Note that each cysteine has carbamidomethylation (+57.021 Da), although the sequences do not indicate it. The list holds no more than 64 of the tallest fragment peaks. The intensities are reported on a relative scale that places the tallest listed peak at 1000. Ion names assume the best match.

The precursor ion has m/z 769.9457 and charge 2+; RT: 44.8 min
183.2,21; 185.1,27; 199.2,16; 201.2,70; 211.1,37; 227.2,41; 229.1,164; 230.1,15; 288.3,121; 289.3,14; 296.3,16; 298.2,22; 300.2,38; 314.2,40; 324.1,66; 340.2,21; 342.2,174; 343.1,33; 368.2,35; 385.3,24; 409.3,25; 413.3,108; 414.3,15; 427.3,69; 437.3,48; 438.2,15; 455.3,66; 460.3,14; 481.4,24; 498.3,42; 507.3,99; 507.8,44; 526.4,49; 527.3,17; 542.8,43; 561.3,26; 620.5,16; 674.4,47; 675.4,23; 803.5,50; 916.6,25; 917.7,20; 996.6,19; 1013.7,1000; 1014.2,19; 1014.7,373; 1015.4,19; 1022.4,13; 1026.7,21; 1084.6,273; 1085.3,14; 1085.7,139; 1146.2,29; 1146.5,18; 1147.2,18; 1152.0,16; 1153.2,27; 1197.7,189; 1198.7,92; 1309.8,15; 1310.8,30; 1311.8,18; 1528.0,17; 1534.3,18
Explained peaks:
- y2 +LR, 288.3
- y4 +GD, 460.3
- y5 +T, 561.3
- y6 +I, 674.4
- y7 +E, 803.5
- y8 +L, 916.6
- y9 +P, 1013.7
- y9^2, 507.3
- y10 +A, 1084.6
- y10^2, 542.8
- y11 +L, 1197.7
- y12 +I, 1310.8
- b2 +EV, 229.1
- b3 +I, 342.2
- b4 +L, 455.3
- b5 +A, 526.4
- y3-H2O, 385.3
- b2-H2O, 211.1
- b3-H2O, 324.1
- b4-H2O, 437.3
- a2, 201.2
- a3, 314.2
- a4, 427.3
- b4-H2O+i, 438.2
- b5+i, 527.3
- y6+i, 675.4
- y11+i, 1198.7
- y12+i, 1311.8
Putative IDs:
1) EVILAPLEITGDLR (0.99)
Modified residues: none; Precursor mass error: +3.4 ppm; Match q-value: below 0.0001; Protein: 30S ribosomal protein S9 (Nmar_0425, A9A5C2); Species: Nitrosopumilus maritimus; Order taken from the database: E1-V2, G11-D12, L13-R14

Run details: The sample material stems from Nitrosopumilus maritimus SCM1. Conditions of this sample: strain: SCM1; material: whole cells; medium: trace metal clean medium with 1 mM ammonia. Protease for the digest: trypsin. Instrument: Orbitrap Fusion. Fragment tolerance: 0.5 m/z.